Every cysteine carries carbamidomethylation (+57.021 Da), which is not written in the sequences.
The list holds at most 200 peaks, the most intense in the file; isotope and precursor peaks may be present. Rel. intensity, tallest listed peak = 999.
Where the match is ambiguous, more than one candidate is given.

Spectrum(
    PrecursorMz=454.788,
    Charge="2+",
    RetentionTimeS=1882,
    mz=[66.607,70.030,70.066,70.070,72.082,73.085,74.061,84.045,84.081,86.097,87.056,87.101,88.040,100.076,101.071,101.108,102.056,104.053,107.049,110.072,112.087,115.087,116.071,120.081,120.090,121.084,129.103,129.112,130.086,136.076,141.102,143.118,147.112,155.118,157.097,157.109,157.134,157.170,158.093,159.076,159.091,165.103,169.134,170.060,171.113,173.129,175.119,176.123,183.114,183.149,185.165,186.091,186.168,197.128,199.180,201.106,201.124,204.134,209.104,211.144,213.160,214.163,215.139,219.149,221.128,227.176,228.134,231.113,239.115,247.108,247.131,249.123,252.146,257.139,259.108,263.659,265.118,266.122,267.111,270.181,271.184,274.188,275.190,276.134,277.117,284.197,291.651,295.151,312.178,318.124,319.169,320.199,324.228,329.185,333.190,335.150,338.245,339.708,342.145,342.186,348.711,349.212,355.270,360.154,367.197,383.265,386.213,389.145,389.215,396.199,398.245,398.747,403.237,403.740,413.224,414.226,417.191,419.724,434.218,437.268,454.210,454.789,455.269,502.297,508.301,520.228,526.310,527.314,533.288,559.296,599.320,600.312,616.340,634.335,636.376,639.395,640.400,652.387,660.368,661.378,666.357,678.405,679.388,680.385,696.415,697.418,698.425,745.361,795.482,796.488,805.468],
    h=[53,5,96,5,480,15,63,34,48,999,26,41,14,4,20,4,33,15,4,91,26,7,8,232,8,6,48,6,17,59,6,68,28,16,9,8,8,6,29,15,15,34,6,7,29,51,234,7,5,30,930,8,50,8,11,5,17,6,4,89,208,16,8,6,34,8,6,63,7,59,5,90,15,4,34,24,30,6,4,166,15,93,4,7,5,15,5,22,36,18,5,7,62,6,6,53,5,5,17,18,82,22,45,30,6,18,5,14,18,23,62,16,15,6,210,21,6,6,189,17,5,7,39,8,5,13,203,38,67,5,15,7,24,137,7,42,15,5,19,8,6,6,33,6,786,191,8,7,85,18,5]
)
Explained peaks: 72.082 -> imm. V | 73.085 -> imm. V+i | 74.061 -> imm. T | 86.097 -> imm. L/I | 87.101 -> imm. L/I+i | 110.072 -> imm. H | 112.087 -> imm. R-NH3 | 129.103 -> internal VG-CO | 129.112 -> imm. R | 143.118 -> internal GL-CO | 157.097 -> internal VG | 157.109 -> y1-H2O | 158.093 -> y1-NH3 | 171.113 -> internal GL | 175.119 -> y1 | 176.123 -> y1+i | 185.165 -> a2 | 186.168 -> a2+i | 197.128 -> internal IT-H2O | 199.180 -> internal LI-CO | 213.160 -> b2 | 214.163 -> b2+i | 215.139 -> internal IT | 227.176 -> internal LI | 239.115 -> internal TH | 263.659 -> y4^2 | 270.181 -> b3 | 271.184 -> b3+i | 284.197 -> internal GLI | 295.151 -> y2-NH3 | 312.178 -> y2 | 320.199 -> y5^2 | 339.708 -> y6-H2O^2 | 348.711 -> y6^2 | 349.212 -> y6^2+i | 355.270 -> a4 | 383.265 -> b4 | 396.199 -> y3-NH3 | 398.245 -> y7^2 | 398.747 -> y7^2+i | 413.224 -> y3 | 414.226 -> y3+i | 454.789 -> parent^2 | 508.301 -> y4-H2O | 526.310 -> y4 | 527.314 -> y4+i | 639.395 -> y5 | 640.400 -> y5+i | 678.405 -> y6-H2O | 679.388 -> y6-NH3 | 680.385 -> y6-NH3+i | 696.415 -> y6 | 697.418 -> y6+i | 698.425 -> y6+2i | 795.482 -> y7 | 796.488 -> y7+i
Proposed sequence: LVGLITHR
Match probability: 99%
Modifications: none
Elemental formula: C41H73N13O10
Calculated monoisotopic mass: 907.5603 Da
Bond coverage: 7 of 7
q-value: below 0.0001
Source protein: CBS domain protein (MXAN_4236, Q1D4L2)
Position in protein: 44-51
Species: Myxococcus xanthus
Neutral mass: 907.561 Da
Stretches of unproven order: none

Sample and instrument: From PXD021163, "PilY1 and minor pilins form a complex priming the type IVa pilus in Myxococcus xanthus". Source organism: Myxococcus xanthus DK 1622. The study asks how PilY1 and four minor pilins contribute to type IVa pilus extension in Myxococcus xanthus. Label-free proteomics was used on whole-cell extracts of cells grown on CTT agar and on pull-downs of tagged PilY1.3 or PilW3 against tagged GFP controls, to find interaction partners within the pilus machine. The sample: strain: DK1622 derivative. Peptides were produced with trypsin as the protease. The instrument was Q Exactive.